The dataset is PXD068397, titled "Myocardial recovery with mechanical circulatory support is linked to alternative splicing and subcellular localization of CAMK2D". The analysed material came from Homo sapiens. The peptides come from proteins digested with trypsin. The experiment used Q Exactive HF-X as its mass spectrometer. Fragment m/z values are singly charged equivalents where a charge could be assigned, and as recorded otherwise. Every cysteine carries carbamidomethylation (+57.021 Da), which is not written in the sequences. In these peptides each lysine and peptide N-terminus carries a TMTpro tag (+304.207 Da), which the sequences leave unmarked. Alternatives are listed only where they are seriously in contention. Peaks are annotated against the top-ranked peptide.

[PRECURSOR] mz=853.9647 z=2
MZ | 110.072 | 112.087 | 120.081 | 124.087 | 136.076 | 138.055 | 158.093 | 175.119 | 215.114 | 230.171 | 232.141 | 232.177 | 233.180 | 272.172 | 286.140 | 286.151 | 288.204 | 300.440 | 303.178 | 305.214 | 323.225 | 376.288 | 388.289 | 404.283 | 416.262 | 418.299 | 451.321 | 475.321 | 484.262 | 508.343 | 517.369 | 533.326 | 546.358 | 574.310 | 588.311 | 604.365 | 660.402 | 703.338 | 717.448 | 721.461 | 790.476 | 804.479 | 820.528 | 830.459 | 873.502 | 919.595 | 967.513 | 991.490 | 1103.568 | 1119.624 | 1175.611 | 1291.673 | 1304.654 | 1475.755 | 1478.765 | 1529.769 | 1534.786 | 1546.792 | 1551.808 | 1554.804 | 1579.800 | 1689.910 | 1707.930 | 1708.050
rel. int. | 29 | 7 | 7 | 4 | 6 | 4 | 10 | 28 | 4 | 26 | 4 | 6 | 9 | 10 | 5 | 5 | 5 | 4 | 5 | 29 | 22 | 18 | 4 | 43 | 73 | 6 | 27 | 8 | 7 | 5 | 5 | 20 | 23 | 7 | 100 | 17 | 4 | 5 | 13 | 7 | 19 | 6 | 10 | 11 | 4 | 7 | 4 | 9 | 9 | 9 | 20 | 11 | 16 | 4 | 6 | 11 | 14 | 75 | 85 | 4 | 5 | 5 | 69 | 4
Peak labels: y1 +R = 175.12; y2 +G = 232.14; y3 +A = 303.18; y4 +L = 416.26; y6 +GD = 588.31; y7 +D = 703.34; y11 = 1103.57; b1 +V = 404.28; b2 +E = 533.33; b3 +A = 604.37; b4 +L = 717.45; b5 +S = 804.48; b8 +SLD = 1119.62; b10 +GD = 1291.67; y1-NH3 = 158.09; y2-NH3 = 215.11; y3-NH3 = 286.15; b6-H2O = 873.50; a1 = 376.29; internal LDG = 286.14; immonium R-NH3 = 112.09; whole tag = 305.21
Candidate: VEALSSLDGDLAGR (prob. 99%)
Molecular formula: C66[13C]7H124N18[15N]2O26
Precursor mass error: -1.3 ppm
Share of listed intensity explained: 41%
Peptide ends: one end was not made by the enzyme